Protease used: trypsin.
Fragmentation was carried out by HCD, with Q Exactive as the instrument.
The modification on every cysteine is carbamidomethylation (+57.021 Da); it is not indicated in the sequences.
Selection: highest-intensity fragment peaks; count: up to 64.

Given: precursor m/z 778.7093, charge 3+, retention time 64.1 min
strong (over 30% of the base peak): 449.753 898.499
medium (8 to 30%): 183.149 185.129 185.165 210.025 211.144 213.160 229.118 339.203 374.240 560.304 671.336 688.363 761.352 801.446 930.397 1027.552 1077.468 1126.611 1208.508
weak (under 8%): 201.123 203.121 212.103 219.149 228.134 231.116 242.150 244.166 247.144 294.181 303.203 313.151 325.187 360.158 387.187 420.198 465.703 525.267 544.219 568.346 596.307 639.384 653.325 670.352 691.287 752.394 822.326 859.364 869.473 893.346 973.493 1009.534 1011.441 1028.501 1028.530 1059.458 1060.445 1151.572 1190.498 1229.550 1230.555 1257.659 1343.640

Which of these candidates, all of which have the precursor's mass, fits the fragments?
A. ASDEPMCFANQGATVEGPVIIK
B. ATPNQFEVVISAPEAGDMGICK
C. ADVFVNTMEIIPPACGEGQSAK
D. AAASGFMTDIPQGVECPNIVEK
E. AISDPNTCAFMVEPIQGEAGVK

AISDPNTCAFMVEPIQGEAGVK (E). b and y ions that find a matching peak: 0 for A, 2 for B, 0 for C, 0 for D and 16 for E.

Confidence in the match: almost certain, 99%
Peak labels: 183.15 (internal PI-28), 185.13 (b2), 201.12 (internal IS), 203.12 (internal MV-28), 211.14 (internal PI), 212.10 (internal PN), 228.13 (internal AGV), 229.12 (internal VE), 231.12 (internal MV), 242.15 (internal IQ), 244.17 (a3), 303.20 (y3), 313.15 (internal PNT), 339.20 (internal PIQ), 360.16 (internal MVE), 374.24 (y4), 387.19 (b4), 449.75 (y9(2+)), 525.27 (internal PIQGE), 544.22 (internal PNTCA), 560.30 (y6), 596.31 (internal PIQGEA), 670.35 (y7-18), 671.34 (y7-17), 688.36 (y7), 691.29 (internal PNTCAF), 801.45 (y8), 859.36 (b8), 898.50 (y9), 930.40 (b9), 1009.53 (y10-18), 1027.55 (y10), 1059.46 (b10-18), 1060.45 (b10-17), 1077.47 (b10), 1126.61 (y11), 1190.50 (b11-18), 1208.51 (b11), 1257.66 (y12)